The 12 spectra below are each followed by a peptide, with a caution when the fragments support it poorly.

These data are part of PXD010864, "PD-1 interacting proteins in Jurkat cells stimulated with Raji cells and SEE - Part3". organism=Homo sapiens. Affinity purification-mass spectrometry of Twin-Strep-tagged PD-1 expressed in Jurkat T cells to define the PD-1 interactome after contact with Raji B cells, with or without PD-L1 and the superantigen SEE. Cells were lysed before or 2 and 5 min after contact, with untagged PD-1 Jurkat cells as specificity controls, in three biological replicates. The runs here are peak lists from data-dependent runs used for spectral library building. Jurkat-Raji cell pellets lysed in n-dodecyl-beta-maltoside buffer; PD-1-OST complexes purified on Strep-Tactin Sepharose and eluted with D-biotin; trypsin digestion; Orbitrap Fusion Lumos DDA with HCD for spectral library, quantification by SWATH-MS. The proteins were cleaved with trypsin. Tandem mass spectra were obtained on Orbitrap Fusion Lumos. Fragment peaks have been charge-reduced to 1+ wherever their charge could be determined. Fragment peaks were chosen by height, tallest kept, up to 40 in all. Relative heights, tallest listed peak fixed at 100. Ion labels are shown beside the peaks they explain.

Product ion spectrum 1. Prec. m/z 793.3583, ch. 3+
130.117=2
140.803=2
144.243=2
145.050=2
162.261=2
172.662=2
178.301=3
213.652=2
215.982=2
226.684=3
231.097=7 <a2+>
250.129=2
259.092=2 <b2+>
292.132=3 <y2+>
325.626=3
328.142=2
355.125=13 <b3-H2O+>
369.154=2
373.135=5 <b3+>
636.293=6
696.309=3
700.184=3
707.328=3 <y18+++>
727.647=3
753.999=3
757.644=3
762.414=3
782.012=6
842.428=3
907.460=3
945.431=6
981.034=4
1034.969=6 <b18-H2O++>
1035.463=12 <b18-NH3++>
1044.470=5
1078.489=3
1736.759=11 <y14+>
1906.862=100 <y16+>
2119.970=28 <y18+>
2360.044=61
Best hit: EENVGLHQTLDQTLNELNC(cam)I + a calcium ion in place of two protons (+37.947 Da) (site open)
Est. probability: 0.40

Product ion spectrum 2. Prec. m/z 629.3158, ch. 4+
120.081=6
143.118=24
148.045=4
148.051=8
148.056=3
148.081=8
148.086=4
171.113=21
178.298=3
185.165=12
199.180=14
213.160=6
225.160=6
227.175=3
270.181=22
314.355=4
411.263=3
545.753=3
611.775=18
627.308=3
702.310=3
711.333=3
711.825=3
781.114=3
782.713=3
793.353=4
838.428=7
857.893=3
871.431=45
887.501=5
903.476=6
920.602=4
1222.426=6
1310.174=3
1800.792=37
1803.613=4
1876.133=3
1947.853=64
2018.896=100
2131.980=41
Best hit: unknown

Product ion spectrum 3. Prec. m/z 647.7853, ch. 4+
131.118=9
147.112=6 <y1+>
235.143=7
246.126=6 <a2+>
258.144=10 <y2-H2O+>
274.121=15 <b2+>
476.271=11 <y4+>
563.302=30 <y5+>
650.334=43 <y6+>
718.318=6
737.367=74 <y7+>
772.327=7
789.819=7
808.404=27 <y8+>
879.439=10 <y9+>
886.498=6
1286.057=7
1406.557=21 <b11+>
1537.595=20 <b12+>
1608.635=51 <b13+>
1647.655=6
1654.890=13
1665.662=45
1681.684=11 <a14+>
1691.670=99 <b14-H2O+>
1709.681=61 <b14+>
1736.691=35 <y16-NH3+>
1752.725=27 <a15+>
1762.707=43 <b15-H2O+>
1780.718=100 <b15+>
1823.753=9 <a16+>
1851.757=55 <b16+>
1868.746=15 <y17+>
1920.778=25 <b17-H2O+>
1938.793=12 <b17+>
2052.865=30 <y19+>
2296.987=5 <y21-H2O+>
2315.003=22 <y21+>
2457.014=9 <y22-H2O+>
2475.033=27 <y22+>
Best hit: LC(cam)YVALDFEQEMATAASSSSLEK plus a calcium ion in place of two protons (+37.947 Da), site not determined
Est. probability: 0.90

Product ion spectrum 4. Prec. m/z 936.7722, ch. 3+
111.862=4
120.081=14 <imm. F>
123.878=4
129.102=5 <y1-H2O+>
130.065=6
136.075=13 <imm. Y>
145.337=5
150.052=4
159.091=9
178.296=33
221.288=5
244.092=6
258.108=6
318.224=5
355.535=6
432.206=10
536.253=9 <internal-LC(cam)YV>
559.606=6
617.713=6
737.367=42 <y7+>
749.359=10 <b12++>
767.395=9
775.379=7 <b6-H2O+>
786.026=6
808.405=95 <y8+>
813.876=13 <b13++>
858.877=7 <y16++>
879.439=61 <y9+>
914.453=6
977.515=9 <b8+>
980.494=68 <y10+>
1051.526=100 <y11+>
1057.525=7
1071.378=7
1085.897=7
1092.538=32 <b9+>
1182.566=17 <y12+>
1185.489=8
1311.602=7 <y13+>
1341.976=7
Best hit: EKLC(cam)YVALDFEQ(deam)EMATAASSSSLEK
Est. probability: 0.75
Alternatives: EKLC(cam)YVALDFEQEMATAASSSSLEK isolated at M+1 (prob. 0.10)

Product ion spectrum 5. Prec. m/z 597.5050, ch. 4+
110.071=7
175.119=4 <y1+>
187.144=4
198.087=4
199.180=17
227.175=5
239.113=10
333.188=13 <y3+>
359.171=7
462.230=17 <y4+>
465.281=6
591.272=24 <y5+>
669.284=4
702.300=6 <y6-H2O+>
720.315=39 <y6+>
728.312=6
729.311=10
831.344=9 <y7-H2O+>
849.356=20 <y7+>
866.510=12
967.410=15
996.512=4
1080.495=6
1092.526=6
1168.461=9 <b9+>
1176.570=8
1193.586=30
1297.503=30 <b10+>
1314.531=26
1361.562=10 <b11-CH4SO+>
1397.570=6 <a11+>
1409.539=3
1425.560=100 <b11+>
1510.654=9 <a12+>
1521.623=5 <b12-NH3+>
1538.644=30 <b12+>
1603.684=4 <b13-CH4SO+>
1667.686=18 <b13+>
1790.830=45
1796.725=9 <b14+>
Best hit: M(ox)QQNIQELEEQLEEEESAR and a calcium ion in place of two protons (+37.947 Da), position not fixed by the fragments
Est. probability: 0.90
Protein match: Myosin-9 (MYH9, P35579)
Species: Homo sapiens

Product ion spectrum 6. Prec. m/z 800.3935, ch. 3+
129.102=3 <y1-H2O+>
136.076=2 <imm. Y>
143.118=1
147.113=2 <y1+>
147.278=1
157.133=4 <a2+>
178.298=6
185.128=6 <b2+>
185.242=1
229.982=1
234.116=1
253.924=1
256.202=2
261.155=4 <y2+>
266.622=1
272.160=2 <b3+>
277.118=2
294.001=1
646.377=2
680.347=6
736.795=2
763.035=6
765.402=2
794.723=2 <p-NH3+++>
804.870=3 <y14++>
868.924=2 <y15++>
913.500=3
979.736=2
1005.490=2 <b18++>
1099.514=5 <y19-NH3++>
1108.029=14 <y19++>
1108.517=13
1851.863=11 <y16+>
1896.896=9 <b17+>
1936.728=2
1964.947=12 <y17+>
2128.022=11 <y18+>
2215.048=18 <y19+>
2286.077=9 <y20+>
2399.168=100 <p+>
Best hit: LASYLDKVQALEEANNDLENK and a sodium ion in place of a proton (+21.982 Da), position not fixed by the fragments
Est. probability: 0.90
Protein match: Keratin, type I cytoskeletal 9 (KRT9, P35527)
Species: Homo sapiens

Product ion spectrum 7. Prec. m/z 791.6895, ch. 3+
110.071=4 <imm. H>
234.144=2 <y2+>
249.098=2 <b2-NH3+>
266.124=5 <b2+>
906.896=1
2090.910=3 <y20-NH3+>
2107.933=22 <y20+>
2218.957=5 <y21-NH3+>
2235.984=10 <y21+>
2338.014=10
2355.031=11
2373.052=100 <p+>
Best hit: HQGVMVGMGQKDSYVGDEAQSK plus a sodium ion in place of a proton (+21.982 Da), site not determined
Est. probability: 0.40

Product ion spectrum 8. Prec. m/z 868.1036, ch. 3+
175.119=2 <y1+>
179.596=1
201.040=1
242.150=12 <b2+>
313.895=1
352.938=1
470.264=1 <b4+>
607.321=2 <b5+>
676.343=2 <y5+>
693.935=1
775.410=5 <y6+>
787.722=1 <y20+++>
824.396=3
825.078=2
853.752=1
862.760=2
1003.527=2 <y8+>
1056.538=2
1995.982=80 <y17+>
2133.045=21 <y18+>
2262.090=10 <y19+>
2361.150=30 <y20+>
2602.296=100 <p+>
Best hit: LQVEHPVTEC(cam)ITGLDLVQEMIR + a sodium ion in place of a proton (+21.982 Da) (site open)
Est. probability: 0.40

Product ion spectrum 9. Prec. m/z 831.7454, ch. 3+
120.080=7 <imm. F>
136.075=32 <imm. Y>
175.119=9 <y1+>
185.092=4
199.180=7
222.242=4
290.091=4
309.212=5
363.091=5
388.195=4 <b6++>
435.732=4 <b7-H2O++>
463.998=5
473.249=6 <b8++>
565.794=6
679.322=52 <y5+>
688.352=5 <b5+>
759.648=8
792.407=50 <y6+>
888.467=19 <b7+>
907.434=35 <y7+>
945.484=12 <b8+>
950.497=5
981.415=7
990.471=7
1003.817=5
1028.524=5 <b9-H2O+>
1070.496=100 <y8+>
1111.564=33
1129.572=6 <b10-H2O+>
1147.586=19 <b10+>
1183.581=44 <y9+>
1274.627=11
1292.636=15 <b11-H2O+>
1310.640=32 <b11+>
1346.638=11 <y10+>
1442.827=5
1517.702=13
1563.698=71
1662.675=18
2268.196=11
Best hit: (cam)-RFQAQSLGTTYIYDIPEMFR
Est. probability: 0.35

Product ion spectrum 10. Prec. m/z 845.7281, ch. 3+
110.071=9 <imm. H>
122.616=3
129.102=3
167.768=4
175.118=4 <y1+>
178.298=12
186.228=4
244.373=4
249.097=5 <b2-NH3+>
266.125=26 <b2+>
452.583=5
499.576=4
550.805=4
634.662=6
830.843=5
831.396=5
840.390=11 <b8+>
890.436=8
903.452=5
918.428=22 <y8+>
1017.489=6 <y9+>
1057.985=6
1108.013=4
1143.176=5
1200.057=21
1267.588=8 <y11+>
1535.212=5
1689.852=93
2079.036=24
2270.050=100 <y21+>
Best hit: HQGVMVGMGQKDSYVGDEAQS(fo)KR
Est. probability: 0.35

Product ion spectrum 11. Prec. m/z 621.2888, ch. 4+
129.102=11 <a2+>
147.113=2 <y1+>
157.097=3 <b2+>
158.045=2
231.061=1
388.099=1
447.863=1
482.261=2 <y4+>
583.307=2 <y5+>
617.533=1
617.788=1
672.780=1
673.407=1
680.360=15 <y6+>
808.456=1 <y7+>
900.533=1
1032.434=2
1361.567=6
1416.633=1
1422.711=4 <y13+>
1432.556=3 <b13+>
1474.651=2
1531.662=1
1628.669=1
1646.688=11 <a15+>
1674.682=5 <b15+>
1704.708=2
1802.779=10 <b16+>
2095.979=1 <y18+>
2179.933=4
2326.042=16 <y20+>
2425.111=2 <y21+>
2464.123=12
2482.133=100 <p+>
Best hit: GVDDLDFFIGDEAIEKPTYATK with a calcium ion in place of two protons (+37.947 Da); the site is not settled
Est. probability: 0.40

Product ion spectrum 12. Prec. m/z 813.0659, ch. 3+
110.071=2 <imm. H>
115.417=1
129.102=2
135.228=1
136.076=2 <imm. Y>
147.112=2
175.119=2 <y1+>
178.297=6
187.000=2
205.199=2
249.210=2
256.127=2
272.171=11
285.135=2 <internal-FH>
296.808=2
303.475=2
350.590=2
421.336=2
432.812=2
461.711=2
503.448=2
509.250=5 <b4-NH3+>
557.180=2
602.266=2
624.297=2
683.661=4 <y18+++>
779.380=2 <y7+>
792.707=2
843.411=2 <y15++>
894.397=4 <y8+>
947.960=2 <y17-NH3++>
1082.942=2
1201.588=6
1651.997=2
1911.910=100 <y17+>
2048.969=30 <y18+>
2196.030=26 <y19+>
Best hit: QLFHPEQLITGKEDAANNYAR plus a sodium ion in place of a proton (+21.982 Da), site not determined
Est. probability: 0.40